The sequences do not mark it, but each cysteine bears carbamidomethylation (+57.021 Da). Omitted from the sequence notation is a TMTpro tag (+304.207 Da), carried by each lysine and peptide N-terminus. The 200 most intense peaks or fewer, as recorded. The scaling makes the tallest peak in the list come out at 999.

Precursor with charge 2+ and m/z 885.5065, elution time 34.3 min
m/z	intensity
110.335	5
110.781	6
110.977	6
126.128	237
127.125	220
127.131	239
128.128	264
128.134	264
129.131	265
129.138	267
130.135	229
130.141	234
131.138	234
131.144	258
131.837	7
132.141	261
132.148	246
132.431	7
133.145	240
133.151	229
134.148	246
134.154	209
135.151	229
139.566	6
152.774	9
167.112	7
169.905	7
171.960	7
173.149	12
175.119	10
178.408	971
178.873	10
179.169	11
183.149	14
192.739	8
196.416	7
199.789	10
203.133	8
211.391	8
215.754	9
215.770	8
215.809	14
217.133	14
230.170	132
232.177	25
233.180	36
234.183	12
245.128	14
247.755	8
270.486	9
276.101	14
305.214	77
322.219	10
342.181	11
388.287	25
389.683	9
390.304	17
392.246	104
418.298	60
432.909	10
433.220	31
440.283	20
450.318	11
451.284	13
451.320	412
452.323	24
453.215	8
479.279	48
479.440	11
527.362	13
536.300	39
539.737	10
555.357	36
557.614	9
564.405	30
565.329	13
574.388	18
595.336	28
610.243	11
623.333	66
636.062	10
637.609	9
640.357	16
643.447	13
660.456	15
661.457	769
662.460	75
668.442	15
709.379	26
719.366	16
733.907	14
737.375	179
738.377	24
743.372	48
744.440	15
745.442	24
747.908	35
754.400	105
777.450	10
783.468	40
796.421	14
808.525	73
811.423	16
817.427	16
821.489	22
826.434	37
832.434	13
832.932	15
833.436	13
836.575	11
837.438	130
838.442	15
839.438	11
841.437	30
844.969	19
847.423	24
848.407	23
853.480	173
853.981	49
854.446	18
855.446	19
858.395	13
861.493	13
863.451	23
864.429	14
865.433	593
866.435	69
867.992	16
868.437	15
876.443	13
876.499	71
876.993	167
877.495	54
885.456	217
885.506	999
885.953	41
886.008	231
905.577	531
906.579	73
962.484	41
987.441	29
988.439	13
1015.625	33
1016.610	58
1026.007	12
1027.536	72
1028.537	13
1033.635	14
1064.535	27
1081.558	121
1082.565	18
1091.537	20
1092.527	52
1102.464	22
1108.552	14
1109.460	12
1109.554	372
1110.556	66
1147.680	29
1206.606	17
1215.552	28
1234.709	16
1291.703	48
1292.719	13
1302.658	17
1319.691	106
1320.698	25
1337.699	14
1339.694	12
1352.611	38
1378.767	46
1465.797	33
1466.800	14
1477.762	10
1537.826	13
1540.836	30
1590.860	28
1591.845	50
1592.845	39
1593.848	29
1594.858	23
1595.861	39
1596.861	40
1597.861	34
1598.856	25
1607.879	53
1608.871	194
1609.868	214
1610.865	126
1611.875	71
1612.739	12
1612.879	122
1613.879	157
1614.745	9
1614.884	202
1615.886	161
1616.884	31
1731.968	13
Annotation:
m/z 451.320: y1
m/z 564.405: y2
m/z 661.457: y3
m/z 808.525: y4
m/z 905.577: y5
m/z 1033.635: y6
m/z 1147.680: y7
m/z 1234.709: y8
m/z 1378.767: y10
m/z 392.246: b1
m/z 479.279: b2
m/z 536.300: b3
m/z 623.333: b4
m/z 737.375: b5
m/z 865.433: b6
m/z 962.484: b7
m/z 1109.554: b8
m/z 1206.606: b9
m/z 1319.691: b10
m/z 643.447: y3-18
m/z 1016.610: y6-17
m/z 719.366: b5-18
m/z 847.423: b6-18
m/z 848.407: b6-17
m/z 1091.537: b8-18
m/z 1092.527: b8-17
m/z 1302.658: b10-17
m/z 451.284: a2
m/z 595.336: a4
m/z 709.379: a5
m/z 837.438: a6
m/z 1081.558: a8
m/z 1291.703: a10
m/z 876.499: precursor-18^2+
m/z 876.993: precursor-17^2+
m/z 885.506: precursor^2+
m/z 217.133: internal-PF-28
m/z 245.128: internal-PF
m/z 342.181: internal-PFP
m/z 305.214: tag ion
m/z 126.128: tag reporter
m/z 127.125: tag reporter
m/z 127.131: tag reporter
m/z 128.128: tag reporter
m/z 128.134: tag reporter
m/z 129.131: tag reporter
m/z 129.138: tag reporter
m/z 130.135: tag reporter
m/z 130.141: tag reporter
m/z 131.138: tag reporter
m/z 131.144: tag reporter
m/z 132.141: tag reporter
m/z 132.148: tag reporter
m/z 133.145: tag reporter
m/z 133.151: tag reporter
m/z 134.148: tag reporter
m/z 134.154: tag reporter
m/z 135.151: tag reporter
m/z 452.323: y1 iso1
m/z 662.460: y3 iso1
m/z 738.377: b5 iso1
m/z 838.442: a6 iso1
m/z 839.438: a6 iso2
m/z 866.435: b6 iso1
m/z 877.495: precursor-17^2+ iso1
m/z 886.008: precursor^2+ iso1
m/z 906.579: y5 iso1
m/z 1082.565: a8 iso1
m/z 1110.556: b8 iso1
m/z 1320.698: b10 iso1
Interpretation: SSGSNQPFPIK
Reliability: 0.99
Modified residues: only the fixed ones
Elemental formula: C67[13C]14H130N16[15N]4O23
Backbone bonds with an ion: 10 of 10
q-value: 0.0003
Order taken from the database: none

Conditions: Taxon: Homo sapiens. Conditions of this sample: strain: HCT116; material: cell lysate; extract: soluble fraction after 48-58 °C heat gradient; multiplexed treatments: water control, O-acetyl-ADP-ribose, ADP-ribose, nicotinamide, NAD, AMP (1 mM each). Protein cleavage by trypsin. Instrument: Orbitrap Fusion Lumos (fragmentation by HCD).